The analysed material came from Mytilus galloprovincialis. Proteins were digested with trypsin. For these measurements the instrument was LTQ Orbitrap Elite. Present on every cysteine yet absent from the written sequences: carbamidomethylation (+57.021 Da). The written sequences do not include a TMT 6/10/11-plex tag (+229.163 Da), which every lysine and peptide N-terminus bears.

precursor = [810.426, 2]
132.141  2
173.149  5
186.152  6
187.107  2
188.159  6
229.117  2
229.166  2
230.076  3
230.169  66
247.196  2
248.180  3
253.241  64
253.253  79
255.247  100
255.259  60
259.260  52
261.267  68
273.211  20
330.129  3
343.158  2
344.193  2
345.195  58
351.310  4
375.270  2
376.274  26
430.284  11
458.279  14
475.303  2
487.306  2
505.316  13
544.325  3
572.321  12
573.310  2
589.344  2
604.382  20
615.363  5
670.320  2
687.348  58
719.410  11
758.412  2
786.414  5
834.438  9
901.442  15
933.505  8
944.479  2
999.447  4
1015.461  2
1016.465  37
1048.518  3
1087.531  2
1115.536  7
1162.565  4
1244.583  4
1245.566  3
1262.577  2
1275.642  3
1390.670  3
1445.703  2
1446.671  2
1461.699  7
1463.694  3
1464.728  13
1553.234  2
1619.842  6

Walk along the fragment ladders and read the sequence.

Precursor m/z = 810.426, charge = 2+, neutral mass = 1618.837 Da.

Stepping through the y ions from the C-terminus, beginning from water plus a proton (19.018):
y1 376.274: +357.256 = K(+229.16)
y2 505.316: +129.042 = E
y3 604.382: +99.066 = V
y4 719.410: +115.028 = D
y5 834.438: +115.028 = D
y6 933.505: +99.067 = V
y8 1162.565: +229.060 = a gap consistent with D + N
Delta (MH+ - last y): 457.28 = a gap consistent with D + L/I, or E + V, after taking off the terminal +229.16

b fragments, read from the N-terminus, starting with one proton (1.007):
b1 345.195: +344.188 = D with the terminal +229.16
b2 458.279: +113.084 = L/I
b3 572.321: +114.042 = N
b4 687.348: +115.027 = D
b5 786.414: +99.066 = V
b6 901.442: +115.028 = D
b7 1016.465: +115.023 = D
b8 1115.536: +99.071 = V
b9 1244.583: +129.047 = E
Remainder from the last b ion to MH+ minus water: 357.25 = K(+229.16)

The spectrum matches DLNDVDDVEK, whose calculated mass is 1618.846 Da. Note that the steps do not separate L from I.

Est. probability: 99%
What each peak is:
* 230.17 = intact tag
* 330.13 = internal-DVD
* 343.16 = internal-LND
* 345.20 = b1
* 376.27 = y1
* 430.28 = a2
* 458.28 = b2
* 487.31 = y2-18
* 505.32 = y2
* 544.33 = a3
* 572.32 = b3
* 604.38 = y3
* 670.32 = b4-17
* 687.35 = b4
* 719.41 = y4
* 786.41 = b5
* 834.44 = y5
* 901.44 = b6
* 933.51 = y6
* 999.45 = b7-17
* 1016.47 = b7
* 1115.54 = b8
* 1162.57 = y8
* 1244.58 = b9
* 1619.84 = precursor